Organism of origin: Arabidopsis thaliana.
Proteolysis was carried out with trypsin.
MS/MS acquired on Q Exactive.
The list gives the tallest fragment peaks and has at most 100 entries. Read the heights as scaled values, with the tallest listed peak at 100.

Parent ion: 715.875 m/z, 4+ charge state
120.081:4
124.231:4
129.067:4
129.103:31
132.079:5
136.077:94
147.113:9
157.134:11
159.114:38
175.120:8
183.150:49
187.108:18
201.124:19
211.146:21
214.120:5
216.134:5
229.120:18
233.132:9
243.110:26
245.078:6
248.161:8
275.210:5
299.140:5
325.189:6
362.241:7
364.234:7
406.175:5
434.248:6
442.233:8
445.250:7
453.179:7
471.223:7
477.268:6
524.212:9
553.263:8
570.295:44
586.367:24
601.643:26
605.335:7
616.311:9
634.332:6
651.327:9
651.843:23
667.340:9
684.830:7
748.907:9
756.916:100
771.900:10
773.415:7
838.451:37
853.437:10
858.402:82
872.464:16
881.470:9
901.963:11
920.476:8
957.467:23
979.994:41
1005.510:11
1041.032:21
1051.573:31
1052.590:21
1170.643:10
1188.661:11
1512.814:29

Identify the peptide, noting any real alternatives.
LDVNQPIAGNYYPINHGIYLQDSKK (firm, 99%)

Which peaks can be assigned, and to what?
y13++ (756.92), immonium Y (136.08), PI-CO internal (183.15), b5 (570.30), y14++ (838.45), y9 (1051.57), y1-H2O (129.10), y13 (1512.81), NQ internal (243.11), y11++ (651.84), PI internal (211.15), y18++ (1041.03), a2 (201.12), b2 (229.12), y17++ (1005.51), y10-H2O (1170.64), y7 (881.47), y1 (147.11), PIAGNY internal (616.31), b6 (667.34), b5-NH3 (553.26), b4 (442.23), y5 (605.34), y3 (362.24), PIN internal (325.19), y4 (477.27), AGNY internal (406.18), y2 (275.21), VN internal (214.12), SK internal (216.13), AG internal (129.07)

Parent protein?
Probable alpha-mannosidase At5g13980 (At5g13980, Q8LPJ3), residues 758 to 782; number of other genes with the same peptide: 4.